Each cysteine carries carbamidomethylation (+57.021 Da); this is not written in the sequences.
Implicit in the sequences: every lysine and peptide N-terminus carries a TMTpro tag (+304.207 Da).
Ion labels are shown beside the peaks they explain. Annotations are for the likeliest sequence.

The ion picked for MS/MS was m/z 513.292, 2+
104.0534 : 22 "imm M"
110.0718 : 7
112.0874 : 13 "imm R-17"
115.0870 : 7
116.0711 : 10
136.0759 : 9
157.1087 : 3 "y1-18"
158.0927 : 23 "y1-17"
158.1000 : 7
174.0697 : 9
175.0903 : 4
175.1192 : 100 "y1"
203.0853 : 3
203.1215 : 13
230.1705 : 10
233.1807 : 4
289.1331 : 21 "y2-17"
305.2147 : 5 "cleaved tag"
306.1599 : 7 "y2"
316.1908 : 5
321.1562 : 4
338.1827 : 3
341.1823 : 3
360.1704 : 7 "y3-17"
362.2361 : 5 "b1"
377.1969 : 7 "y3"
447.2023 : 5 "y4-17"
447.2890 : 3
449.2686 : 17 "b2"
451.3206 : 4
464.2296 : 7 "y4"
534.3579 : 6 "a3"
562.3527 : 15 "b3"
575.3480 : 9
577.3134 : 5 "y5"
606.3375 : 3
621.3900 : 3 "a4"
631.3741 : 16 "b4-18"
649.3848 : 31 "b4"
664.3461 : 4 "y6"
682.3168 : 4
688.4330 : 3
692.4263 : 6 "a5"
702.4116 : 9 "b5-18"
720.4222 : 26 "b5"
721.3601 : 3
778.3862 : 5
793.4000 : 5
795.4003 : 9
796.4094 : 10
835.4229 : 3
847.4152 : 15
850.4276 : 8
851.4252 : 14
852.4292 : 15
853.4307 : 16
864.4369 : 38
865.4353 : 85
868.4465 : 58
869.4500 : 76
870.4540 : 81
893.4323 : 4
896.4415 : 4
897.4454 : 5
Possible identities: {"GSLSAMR": "99%"}
Mods: only the fixed ones
Molecular formula: C36[13C]7H77N11[15N]2O13S
Calculated monoisotopic mass: 1024.5660 Da
Protein: Glutathione S-transferase kappa 1 (GSTK1, Q9Y2Q3)
Position in protein: 95-101

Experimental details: Conditions of this sample: organism: Homo sapiens; influenza A virus; strain: A549; material: cells; fraction: F13. enzyme=trypsin. The experiment used HCD for fragmentation.